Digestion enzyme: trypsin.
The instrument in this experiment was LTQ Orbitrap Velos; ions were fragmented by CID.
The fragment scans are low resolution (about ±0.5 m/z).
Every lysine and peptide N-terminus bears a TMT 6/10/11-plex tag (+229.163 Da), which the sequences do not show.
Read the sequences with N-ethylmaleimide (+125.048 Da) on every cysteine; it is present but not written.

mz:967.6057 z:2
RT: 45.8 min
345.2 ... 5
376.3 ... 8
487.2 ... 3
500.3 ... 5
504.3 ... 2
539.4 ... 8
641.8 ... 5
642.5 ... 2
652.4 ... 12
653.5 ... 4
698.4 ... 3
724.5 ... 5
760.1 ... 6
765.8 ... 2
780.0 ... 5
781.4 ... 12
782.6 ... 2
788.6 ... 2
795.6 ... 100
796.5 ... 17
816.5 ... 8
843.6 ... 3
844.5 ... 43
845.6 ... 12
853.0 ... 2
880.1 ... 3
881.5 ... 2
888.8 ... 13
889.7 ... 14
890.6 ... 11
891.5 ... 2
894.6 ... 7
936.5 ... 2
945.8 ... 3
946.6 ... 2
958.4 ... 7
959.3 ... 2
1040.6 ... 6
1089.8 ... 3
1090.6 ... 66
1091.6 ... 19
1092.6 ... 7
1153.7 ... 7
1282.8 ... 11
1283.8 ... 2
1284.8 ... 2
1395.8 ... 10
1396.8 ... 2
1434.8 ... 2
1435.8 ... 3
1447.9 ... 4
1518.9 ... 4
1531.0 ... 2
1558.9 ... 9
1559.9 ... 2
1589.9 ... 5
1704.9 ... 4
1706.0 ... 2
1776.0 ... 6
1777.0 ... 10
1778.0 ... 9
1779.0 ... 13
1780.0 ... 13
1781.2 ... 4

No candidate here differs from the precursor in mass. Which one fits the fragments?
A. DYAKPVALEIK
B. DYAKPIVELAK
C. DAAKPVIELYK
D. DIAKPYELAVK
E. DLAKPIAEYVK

It's C: DAAKPVIELYK. Compare the matched b and y ions: 7 for A, 8 for B, 23 for C, 7 for D and 6 for E.

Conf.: 99%
Assignments: 376.3 is y1; 539.4 is y2; 652.4 is y3; 781.4 is y4; 894.6 is y5; 1090.6 is y7; 1447.9 is y8; 724.5 is y8^2; 1518.9 is y9; 760.1 is y9^2; 1589.9 is y10; 795.6 is y10^2; 345.2 is b1; 487.2 is b3; 844.5 is b4; 1040.6 is b6; 1153.7 is b7; 1282.8 is b8; 1395.8 is b9; 698.4 is b9^2; 1558.9 is b10; 780.0 is b10^2; 816.5 is a4; 653.5 is y3 isotope; 782.6 is y4 isotope; 845.6 is b4 isotope; 1091.6 is y7 isotope; 1283.8 is b8 isotope; 1396.8 is b9 isotope; 1559.9 is b10 isotope